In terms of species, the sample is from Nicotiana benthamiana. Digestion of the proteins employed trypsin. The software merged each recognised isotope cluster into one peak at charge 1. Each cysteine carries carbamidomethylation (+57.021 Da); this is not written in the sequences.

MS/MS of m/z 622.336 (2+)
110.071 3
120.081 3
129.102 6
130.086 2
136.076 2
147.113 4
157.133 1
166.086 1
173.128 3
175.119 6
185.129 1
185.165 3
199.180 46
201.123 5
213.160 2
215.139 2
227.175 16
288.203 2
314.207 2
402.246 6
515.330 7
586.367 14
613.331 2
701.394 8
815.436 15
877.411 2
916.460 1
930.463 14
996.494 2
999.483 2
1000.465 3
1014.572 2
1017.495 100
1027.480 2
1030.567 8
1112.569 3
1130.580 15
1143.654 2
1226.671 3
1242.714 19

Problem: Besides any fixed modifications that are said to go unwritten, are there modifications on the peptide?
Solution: The answer is no.

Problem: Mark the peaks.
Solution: 1017.495: y9, 199.180: a2, 227.175: b2, 1130.580: y10, 815.436: y7, 930.463: y8, 586.367: y5, 701.394: y6, 515.330: y4, 402.246: y3, 175.119: y1, 201.123: internal LS, 1112.569: y10-18, 1000.465: y9-17, 173.128: internal LS-28, 288.203: y2, 999.483: y9-18, 314.207: b3, 613.331: prec-18^2+, 157.133: internal AL-28, 185.129: internal AL

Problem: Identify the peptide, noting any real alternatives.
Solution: ILSDNDALNLR
Match probability: 0.99

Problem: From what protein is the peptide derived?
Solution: L-cysteine desulfhydrase (LOC104215557, A0A1U7V695, Nicotiana sylvestris), residues 374 to 384; the same sequence is also encoded elsewhere (other genes: 1).